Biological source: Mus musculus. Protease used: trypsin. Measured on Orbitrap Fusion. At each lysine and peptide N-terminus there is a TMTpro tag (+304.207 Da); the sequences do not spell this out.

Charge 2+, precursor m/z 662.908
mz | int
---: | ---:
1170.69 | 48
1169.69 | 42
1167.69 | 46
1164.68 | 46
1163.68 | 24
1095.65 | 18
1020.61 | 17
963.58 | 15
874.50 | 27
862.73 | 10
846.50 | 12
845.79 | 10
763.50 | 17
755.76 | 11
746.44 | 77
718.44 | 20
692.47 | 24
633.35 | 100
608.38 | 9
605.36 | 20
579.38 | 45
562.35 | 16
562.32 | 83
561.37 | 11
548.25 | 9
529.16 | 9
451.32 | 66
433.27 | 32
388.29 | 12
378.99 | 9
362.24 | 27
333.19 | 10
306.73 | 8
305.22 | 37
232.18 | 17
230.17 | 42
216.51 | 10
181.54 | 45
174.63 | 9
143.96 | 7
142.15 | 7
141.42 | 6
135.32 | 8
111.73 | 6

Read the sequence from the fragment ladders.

For the precursor at m/z 662.908 in charge state 2+, the neutral mass is 1323.801 Da.

The y series is read from the C-terminus and starts from water plus a proton (19.018):
y1 451.32: +432.30 = K(+304.21)
y2 579.38: +128.06 = Q
y3 692.47: +113.09 = L/I
y4 763.50: +71.03 = A
y6 963.58: +200.08 = a gap consistent with A + E, or C + P
End of the y ladder to MH+: 361.23 = G with the terminal +304.21

b ions read from the N-terminal end; the starting point is a proton (1.007):
b1 362.24: +361.23 = G with the terminal +304.21
b2 433.27: +71.03 = A
b3 562.32: +129.05 = E
b4 633.35: +71.03 = A
b5 746.44: +113.09 = L/I
b6 874.50: +128.06 = Q
Beyond the last b ion, up to the whole peptide (MH+, less water): 432.30 = K(+304.21)

The spectrum matches GAEALQK, whose calculated mass is 1323.801 Da. The masses do not tell L from I, so that choice is not read from the ladders.

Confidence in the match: 0.99
Explained peaks:
* 451.32 = y1
* 579.38 = y2
* 692.47 = y3
* 763.50 = y4
* 963.58 = y6
* 362.24 = b1
* 433.27 = b2
* 562.32 = b3
* 633.35 = b4
* 746.44 = b5
* 874.50 = b6
* 561.37 = y2-H2O
* 562.35 = y2-NH3
* 605.36 = a4
* 718.44 = a5
* 846.50 = a6
* 305.22 = whole tag